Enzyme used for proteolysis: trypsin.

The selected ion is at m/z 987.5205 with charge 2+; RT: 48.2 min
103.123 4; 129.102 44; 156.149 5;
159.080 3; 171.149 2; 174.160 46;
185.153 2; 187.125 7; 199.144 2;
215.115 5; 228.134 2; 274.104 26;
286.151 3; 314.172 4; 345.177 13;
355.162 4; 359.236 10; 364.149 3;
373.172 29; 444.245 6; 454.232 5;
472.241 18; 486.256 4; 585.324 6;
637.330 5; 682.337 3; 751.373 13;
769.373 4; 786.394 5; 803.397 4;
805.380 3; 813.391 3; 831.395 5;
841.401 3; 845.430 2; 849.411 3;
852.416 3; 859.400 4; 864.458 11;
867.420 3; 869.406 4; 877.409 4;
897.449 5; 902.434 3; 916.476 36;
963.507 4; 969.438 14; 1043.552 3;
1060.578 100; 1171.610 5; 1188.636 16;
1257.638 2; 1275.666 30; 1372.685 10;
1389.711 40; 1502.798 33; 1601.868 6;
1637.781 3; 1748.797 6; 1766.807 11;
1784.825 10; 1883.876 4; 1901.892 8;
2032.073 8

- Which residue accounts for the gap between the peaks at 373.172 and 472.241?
  The step is 99.069; valine (V) has residue mass 99.068 and matches it.

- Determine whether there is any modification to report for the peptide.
  Negative.

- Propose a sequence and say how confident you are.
  SADVVLNSQPVLNYDALR
Estimated probability: 99%
Competing matches: none found

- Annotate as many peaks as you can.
  359.236  y3
637.330  y5
751.373  y6
864.458  y7
1060.578  y9
1188.636  y10
1275.666  y11
1389.711  y12
1502.798  y13
1601.868  y14
274.104  b3
373.172  b4
472.241  b5
585.324  b6
786.394  b8
1043.552  y9-NH3
1171.610  y10-NH3
1372.685  y12-NH3
355.162  b4-H2O
454.232  b5-H2O
682.337  b7-NH3
769.373  b8-NH3
345.177  a4
444.245  a5
171.149  VV-CO internal
199.144  VV internal
228.134  LN internal
314.172  DVV internal